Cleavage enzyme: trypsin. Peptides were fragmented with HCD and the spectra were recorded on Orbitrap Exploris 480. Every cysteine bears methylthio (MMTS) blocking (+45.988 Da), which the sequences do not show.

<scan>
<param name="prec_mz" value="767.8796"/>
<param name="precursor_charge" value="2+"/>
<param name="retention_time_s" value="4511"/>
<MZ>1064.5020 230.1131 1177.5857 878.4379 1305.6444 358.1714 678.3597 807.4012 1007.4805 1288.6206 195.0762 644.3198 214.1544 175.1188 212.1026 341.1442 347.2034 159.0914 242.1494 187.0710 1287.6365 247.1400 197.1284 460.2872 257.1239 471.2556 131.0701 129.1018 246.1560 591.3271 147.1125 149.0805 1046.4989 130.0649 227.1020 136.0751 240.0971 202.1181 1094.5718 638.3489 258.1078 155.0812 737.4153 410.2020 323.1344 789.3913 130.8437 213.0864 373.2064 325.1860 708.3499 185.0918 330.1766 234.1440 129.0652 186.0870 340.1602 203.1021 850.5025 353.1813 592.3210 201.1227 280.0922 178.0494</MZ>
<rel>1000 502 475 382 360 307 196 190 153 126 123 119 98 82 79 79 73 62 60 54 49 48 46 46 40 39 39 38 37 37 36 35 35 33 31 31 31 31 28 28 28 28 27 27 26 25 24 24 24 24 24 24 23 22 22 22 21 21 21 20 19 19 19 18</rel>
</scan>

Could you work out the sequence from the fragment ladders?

For precursor m/z 767.8796 and charge 2+: neutral mass 1533.745 Da.

Reading the y ions from the C-terminus, with water plus a proton (19.018) as the start:
y1 175.1188: +156.1010 = R
y2 246.1560: +71.0372 = A
y3 347.2034: +101.0474 = T
y4 460.2872: +113.0838 = L/I
y5 591.3271: +131.0399 = M
y6 678.3597: +87.0326 = S
y7 807.4012: +129.0415 = E
y8 878.4379: +71.0367 = A
y9 1007.4805: +129.0426 = E
y10 1064.5020: +57.0215 = G
y11 1177.5857: +113.0837 = L/I
y12 1305.6444: +128.0587 = Q
Subtract the last y ion from the whole peptide (MH+): 229.11 = a gap, perhaps Q + T

For the b series, read from the N-terminus and start from a proton (1.007):
b2 230.1131: +229.1058 = a gap, perhaps Q + T
b3 358.1714: +128.0583 = Q
b4 471.2556: +113.0842 = L/I

Partial sequence: [229.1058]QLGEAESMLTAR. Leu and Ile weigh the same, so both are written L.

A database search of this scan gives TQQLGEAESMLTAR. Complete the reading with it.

The gap of 229.1058 is TQ, calculated 229.106.
The peptide's calculated mass is 1533.746 Da.

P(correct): 0.99
Annotation:
175.1188	y1+
187.0710	int GE
202.1181	a2+
212.1026	b2-H2O+
213.0864	b2-NH3+
214.1544	int QL-CO
230.1131	b2+
240.0971	int GEA-H2O
242.1494	int QL
246.1560	y2+
257.1239	int QQ
258.1078	int GEA
330.1766	a3+
340.1602	b3-H2O+
341.1442	b3-NH3+
347.2034	y3+
358.1714	b3+
460.2872	y4+
471.2556	b4+
591.3271	y5+
644.3198	y12-H2O++
678.3597	y6+
708.3499	y13-H2O++
789.3913	y7-H2O+
807.4012	y7+
878.4379	y8+
1007.4805	y9+
1046.4989	y10-H2O+
1064.5020	y10+
1177.5857	y11+
1287.6365	y12-H2O+
1288.6206	y12-NH3+
1305.6444	y12+